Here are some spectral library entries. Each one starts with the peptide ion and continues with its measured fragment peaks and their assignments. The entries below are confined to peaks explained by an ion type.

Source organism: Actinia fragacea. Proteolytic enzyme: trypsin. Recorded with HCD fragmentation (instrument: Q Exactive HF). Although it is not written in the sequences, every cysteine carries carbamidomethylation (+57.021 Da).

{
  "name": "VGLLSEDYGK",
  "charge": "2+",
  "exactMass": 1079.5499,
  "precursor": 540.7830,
  "Mz": [129.103, 136.076, 147.113, 157.097, 204.135, 270.181, 332.109, 367.198, 482.224, 611.267, 698.299, 811.383, 981.488],
  "height": [47, 33, 20, 34, 26, 49, 18, 41, 17, 16, 100, 77, 55],
  "ann": ["a2", "immonium Y", "y1", "b2", "y2", "b3", "SED internal", "y3", "y4", "y5", "y6", "y7", "y9"]
}
How sure: 99%